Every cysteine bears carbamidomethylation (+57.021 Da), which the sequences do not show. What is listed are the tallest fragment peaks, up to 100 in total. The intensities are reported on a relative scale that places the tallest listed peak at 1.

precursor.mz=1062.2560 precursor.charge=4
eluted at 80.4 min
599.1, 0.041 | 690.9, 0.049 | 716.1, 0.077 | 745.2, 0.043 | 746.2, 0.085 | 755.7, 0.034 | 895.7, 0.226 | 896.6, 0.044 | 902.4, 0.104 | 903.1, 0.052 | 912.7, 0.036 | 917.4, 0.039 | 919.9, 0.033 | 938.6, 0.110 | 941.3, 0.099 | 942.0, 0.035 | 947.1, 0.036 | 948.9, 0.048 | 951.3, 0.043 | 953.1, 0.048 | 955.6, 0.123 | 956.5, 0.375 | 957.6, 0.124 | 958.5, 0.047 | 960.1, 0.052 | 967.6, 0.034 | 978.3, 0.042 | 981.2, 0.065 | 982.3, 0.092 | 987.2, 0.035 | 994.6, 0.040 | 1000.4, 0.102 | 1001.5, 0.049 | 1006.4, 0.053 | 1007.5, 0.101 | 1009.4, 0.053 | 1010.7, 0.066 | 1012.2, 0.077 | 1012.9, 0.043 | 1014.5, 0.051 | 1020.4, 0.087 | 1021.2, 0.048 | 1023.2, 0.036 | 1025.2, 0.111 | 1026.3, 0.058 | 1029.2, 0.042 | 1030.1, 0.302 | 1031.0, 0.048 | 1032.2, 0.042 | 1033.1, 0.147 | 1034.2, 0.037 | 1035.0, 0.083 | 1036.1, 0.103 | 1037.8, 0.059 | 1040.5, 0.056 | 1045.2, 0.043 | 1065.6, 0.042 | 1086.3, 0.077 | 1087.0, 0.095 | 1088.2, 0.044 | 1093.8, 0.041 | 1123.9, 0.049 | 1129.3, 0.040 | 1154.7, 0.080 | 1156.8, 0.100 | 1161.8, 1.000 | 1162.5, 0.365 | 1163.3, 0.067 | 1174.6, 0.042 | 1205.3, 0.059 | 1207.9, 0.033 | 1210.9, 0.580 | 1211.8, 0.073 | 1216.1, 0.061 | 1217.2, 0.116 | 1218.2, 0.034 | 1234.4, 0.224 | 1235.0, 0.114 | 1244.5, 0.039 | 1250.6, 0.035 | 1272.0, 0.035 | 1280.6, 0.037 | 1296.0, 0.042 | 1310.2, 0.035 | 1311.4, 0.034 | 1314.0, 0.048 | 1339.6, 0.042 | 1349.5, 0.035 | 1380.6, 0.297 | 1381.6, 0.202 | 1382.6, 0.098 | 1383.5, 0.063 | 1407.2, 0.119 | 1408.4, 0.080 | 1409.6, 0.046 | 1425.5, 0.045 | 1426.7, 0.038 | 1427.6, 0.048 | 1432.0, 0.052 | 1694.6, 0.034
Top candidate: SNTGGQAFPQCVFDHWQILPGDPFDNSSRPSQVVAETR picked at isotope +1 (0.45)
Fragment annotation: 1161.8 -> y30+++, 1210.9 -> y31+++, 1030.1 -> y19++, 895.7 -> y16++, 1234.4 -> y32+++, 1000.4 -> y26+++

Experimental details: Enzyme: trypsin. Peptide fragmentation: CID. Fragments were measured at unit resolution, so match them within 0.5 m/z.